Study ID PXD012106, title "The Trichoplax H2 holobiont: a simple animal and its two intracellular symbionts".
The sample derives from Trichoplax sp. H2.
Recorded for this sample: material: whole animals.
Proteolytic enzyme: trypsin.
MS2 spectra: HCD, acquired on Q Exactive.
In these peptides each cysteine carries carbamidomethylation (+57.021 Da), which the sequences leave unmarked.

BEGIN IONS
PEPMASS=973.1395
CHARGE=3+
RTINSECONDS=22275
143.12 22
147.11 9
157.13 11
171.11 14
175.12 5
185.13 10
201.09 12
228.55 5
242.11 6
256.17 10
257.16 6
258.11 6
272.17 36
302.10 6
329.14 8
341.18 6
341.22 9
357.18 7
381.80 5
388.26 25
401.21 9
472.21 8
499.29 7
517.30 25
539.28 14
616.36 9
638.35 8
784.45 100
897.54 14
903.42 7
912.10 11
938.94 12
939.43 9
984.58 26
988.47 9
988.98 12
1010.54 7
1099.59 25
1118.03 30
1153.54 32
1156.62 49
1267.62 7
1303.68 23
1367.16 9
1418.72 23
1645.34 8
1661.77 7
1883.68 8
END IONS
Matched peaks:
157.13,a2
175.12,y1
185.13,b2
256.17,b3
272.17,y2
302.10,int(EGD)
329.14,int(AEQ)
357.18,int(EQV)
401.21,y3
903.42,y15^2
938.94,y16^2
988.47,y17^2
988.98,y17^2 M+1
1118.03,y19^2
1153.54,y20^2
1367.16,y24^2
Proposed sequence: AIAEQVACVVAPNRDIEHIEEGDEPR - 90%
Formula: C122H197N37O44S
Calculated mass: 2916.4036 Da
Mass error: -2.4 ppm
Bonds covered: 10 of 25
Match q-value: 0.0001
Source protein: HP domain-containing protein (TRIADDRAFT_54421, B3RRZ6)
Location: 590-615
Observed mass: 2916.397 Da
Probably mixed in: GILGGEDFGDSLPAVEAAVK (2+), giving y1 147.11, b2 171.11, b4 341.22, y4 388.26, y5 517.30, y6 616.36, y8 784.45, y9 897.54, y11 1099.59, y12 1156.62, y13 1303.68, y14 1418.72